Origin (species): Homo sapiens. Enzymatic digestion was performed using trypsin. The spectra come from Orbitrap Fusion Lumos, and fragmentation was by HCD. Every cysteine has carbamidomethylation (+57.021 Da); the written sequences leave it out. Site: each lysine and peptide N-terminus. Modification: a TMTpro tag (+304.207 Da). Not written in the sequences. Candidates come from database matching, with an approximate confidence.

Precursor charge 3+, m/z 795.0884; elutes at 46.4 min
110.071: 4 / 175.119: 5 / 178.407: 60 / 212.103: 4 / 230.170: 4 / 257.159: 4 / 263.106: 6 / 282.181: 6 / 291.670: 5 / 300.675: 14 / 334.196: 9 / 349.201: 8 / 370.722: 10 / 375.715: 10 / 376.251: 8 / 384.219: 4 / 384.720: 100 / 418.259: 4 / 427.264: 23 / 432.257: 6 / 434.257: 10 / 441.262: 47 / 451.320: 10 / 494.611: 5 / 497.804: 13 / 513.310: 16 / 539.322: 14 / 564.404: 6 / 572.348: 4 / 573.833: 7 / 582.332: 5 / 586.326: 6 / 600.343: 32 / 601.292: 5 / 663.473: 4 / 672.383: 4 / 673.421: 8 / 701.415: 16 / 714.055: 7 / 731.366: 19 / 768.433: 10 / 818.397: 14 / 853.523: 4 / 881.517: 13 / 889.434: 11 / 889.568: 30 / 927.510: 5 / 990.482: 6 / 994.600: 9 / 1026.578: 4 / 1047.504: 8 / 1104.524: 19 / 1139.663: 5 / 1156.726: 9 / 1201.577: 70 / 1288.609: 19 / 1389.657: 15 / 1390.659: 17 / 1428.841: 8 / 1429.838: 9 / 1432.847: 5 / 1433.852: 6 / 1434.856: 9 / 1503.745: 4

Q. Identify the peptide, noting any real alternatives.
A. AHSPALLTSPGGTASPLCWR, 99%

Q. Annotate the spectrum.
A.
imm H	110.071
y1	175.119
int. PGG	212.103
b2²⁺	257.159
int. PAL	282.181
b3-H2O²⁺	291.670
b3²⁺	300.675
b4²⁺	349.201
b5-H2O²⁺	375.715
b1	376.251
b5²⁺	384.720
b6-H2O²⁺	432.257
b6²⁺	441.262
b7²⁺	497.804
b2	513.310
b8-H2O²⁺	539.322
a3	572.348
b3-H2O	582.332
b3	600.343
y11²⁺	601.292
y5	731.366
b5	768.433
y6	818.397
a6	853.523
b6	881.517
y7	889.434
y8	990.482
b7	994.600
y9	1047.504
y10	1104.524
y11	1201.577
y12	1288.609
y13	1389.657
y13 iso1	1390.659

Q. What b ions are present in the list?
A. b1, b2, b3, b4, b5, b6 and b7.

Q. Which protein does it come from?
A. Netrin-3 (NTN3, O00634), residues 75 to 94.

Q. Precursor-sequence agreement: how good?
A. The error is -0.2 ppm relative to the theoretical m/z of 795.0886.